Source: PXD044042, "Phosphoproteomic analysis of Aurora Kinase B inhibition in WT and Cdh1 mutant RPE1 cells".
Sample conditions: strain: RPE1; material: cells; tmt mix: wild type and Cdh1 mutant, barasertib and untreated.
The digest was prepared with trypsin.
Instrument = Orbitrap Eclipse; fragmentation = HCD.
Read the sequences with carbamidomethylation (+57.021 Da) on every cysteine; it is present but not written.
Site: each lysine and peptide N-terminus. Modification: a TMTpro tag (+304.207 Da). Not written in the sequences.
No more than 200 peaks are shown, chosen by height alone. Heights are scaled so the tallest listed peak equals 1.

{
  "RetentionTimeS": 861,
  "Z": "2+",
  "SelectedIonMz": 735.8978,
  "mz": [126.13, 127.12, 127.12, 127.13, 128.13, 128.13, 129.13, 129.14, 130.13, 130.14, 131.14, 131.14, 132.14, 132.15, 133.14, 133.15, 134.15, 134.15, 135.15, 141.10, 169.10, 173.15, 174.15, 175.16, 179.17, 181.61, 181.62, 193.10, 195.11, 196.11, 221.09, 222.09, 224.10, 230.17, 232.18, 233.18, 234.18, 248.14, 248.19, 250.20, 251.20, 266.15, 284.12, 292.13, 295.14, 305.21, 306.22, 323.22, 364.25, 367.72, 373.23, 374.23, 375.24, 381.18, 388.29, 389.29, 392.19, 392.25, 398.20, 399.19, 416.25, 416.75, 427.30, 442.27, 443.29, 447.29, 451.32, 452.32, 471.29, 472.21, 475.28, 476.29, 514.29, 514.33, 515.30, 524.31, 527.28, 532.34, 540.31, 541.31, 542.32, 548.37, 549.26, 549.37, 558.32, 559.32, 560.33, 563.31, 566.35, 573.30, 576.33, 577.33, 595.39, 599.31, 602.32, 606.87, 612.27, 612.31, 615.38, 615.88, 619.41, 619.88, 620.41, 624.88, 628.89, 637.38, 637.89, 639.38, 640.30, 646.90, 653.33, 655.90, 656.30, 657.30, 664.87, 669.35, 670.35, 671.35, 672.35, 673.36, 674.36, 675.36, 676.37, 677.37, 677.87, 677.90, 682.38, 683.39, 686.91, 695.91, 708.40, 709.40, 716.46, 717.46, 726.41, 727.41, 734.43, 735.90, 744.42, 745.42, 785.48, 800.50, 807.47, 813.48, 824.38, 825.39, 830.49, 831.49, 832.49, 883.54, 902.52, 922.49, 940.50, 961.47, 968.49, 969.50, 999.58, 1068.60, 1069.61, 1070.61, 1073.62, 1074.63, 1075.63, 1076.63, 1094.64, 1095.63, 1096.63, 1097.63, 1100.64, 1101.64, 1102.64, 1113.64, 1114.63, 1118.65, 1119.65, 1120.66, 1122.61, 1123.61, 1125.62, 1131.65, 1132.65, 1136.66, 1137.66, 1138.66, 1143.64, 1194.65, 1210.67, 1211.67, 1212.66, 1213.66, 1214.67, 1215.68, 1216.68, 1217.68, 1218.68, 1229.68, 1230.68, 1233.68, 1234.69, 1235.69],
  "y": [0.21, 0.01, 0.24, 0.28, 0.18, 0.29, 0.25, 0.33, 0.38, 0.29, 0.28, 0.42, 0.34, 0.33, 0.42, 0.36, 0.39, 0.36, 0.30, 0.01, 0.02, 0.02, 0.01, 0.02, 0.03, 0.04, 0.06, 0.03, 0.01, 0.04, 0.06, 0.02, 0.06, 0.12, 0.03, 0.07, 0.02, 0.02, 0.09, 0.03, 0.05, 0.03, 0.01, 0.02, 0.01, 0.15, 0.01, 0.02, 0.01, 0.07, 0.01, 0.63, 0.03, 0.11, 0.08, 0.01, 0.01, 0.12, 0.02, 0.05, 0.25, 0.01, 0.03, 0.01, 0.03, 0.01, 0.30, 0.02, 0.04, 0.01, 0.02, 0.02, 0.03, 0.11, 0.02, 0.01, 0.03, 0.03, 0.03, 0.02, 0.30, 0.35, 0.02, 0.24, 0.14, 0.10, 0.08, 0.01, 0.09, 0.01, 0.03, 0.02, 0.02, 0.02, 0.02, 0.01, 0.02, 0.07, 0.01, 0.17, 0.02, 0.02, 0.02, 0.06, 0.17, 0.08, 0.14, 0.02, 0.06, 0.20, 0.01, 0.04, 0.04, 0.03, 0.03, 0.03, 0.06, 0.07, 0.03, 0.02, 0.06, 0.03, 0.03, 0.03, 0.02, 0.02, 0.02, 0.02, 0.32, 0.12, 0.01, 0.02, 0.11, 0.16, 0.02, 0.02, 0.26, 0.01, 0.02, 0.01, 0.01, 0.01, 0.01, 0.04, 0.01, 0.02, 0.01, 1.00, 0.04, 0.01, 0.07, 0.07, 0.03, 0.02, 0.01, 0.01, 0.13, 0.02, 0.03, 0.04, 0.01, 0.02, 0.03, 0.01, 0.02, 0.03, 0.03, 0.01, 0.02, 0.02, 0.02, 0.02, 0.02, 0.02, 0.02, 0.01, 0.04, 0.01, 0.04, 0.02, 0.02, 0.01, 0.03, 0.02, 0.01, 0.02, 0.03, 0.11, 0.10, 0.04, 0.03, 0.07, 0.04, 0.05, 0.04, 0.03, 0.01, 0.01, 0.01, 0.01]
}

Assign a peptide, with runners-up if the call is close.
S(ph)PAPPADK
Confidence: near certain
Next best: none

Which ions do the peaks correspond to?
126.13 reporter, 127.12 reporter, 127.12 reporter, 127.13 reporter, 128.13 reporter, 128.13 reporter, 129.13 reporter, 129.14 reporter, 130.13 reporter, 130.14 reporter, 131.14 reporter, 131.14 reporter, 132.14 reporter, 132.15 reporter, 133.14 reporter, 133.15 reporter, 134.15 reporter, 134.15 reporter, 135.15 reporter, 266.15 PAP internal, 284.12 PAD internal, 305.21 tag ion, 306.22 tag ion isotope, 367.72 y4^2, 381.18 PPAD internal, 416.25 y5^2, 416.75 y5^2 isotope, 451.32 y1, 452.32 y1 isotope, 471.29 b2-H3PO4, 472.21 b1, 542.32 b3-H3PO4, 549.26 PAPPAD internal, 566.35 y2, 612.31 a3, 637.38 y3, 639.38 b4-H3PO4, 640.30 b3, 686.91 prec-H3PO4^2, 735.90 prec^2, 807.47 b6-H3PO4, 813.48 y5-H2O, 831.49 y5, 832.49 y5 isotope, 902.52 y6, 922.49 b7-H3PO4, 999.58 y7

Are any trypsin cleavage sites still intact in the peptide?
None were missed.

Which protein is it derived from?
Nuclear receptor corepressor 2 (NCOR2, Q9Y618), residues 1025 to 1032.